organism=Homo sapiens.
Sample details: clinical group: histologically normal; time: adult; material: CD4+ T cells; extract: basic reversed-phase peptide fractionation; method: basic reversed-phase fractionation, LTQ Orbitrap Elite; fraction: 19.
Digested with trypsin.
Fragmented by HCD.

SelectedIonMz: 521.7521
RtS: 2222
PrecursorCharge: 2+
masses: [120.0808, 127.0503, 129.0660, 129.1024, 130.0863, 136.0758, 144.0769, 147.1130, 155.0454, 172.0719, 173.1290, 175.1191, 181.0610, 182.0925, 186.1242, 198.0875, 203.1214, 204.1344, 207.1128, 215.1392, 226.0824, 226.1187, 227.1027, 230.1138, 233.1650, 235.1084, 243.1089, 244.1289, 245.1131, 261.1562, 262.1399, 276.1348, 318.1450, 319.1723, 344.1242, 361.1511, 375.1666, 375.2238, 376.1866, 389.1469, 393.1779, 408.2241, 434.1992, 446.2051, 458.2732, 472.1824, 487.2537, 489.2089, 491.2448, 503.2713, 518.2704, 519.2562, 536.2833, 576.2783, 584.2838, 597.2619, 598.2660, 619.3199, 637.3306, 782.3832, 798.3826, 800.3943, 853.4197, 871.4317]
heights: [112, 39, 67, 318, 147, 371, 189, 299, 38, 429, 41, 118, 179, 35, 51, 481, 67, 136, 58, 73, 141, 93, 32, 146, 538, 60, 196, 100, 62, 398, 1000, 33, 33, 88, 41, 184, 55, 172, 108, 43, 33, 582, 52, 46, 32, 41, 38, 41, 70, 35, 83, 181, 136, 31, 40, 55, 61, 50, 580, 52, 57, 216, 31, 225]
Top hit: [+43.0058]-QAYTQFGGK, 0.99
Modified residues: carbamylation on the N-terminus
Calculated mass: 1041.4880 Da
Matched intensity: 58%
Source protein: Proteasome subunit alpha type-4 (PSMA4, P25789)
Protein positions: 119-127
Precursor neutral mass: 1041.490 Da
Order taken from the database: none
Peak assignments: 147.1130 [y1]; 204.1344 [y2]; 261.1562 [y3]; 408.2241 [y4]; 536.2833 [y5]; 637.3306 [y6]; 319.1723 [y6 2+]; 800.3943 [y7]; 871.4317 [y8]; 172.0719 [b1]; 243.1089 [b2]; 129.1024 [y1-H2O]; 130.0863 [y1-NH3]; 186.1242 [y2-H2O]; 244.1289 [y3-NH3]; 519.2562 [y5-NH3]; 619.3199 [y6-H2O]; 782.3832 [y7-H2O]; 853.4197 [y8-H2O]; 226.0824 [b2-NH3]; 389.1469 [b3-NH3]; 489.2089 [b4-H2O]; 144.0769 [a1]; 207.1128 [int. AY-CO]; 230.1138 [int. TQ]; 235.1084 [int. AY]; 276.1348 [int. QF]; 375.1666 [int. YTQ-H2O]; 393.1779 [int. YTQ]; 120.0808 [Imm-F]; 136.0758 [Imm-Y]